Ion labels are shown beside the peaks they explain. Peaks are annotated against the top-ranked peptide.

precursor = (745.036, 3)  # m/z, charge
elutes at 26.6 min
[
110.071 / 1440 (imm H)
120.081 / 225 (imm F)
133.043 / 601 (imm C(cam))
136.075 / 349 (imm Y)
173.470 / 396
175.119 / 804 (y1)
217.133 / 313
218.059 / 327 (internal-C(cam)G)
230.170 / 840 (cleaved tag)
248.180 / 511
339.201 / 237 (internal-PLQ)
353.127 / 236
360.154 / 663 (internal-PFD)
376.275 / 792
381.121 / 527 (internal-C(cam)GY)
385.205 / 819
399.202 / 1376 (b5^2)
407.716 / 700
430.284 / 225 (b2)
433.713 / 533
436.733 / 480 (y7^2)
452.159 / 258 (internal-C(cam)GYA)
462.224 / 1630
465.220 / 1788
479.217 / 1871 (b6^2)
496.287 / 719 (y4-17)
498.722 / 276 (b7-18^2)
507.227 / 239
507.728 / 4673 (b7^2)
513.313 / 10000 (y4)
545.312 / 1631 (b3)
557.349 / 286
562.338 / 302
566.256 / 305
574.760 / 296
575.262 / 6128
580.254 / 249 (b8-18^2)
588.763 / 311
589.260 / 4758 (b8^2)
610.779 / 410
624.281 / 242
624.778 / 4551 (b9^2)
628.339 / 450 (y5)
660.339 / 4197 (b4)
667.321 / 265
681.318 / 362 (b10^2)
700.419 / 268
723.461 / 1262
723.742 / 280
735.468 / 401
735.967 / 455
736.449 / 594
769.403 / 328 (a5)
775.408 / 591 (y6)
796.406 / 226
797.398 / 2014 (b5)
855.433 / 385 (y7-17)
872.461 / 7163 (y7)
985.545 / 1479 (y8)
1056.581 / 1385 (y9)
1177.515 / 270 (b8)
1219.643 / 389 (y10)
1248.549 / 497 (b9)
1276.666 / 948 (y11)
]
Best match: (tmt)-TVDDHC(cam)GYALPFDPLQR
Conf.: confident
Modifications: a TMT 6/10/11-plex tag on the N-terminus and carbamidomethylation on C6
Molecular formula: C96[13C]4H150N25[15N]O30S
Calculated monoisotopic mass: 2232.0836 Da
Share of listed intensity explained: 74%
Backbone bonds with an ion: 13 of 16
Protein: Fatty acid hydroxylase domain-containing protein (CTHT_0070010, G0SHH2)
Protein positions: 283-299
Organism: Chaetomium thermophilum
Neutral mass: 2232.086 Da
Stretches of unproven order: T1-V2, P14-Q16

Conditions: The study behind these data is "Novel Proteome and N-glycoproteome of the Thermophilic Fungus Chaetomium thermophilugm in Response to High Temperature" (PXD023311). The origin of the sample is Thermochaetoides thermophila. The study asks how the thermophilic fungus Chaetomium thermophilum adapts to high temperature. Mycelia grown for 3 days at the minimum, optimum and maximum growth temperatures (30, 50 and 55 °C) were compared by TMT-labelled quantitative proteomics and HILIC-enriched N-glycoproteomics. Experimental condition: strain: CGMCC 3.17990; material: mycelium; medium: CCM medium; time: 3 days growth; temperature: 30, 50 and 55 °C mixed in one TMT set; fraction: 16. Peptides were generated by digestion with trypsin. MS instrument: Q Exactive Plus | fragmentation: HCD.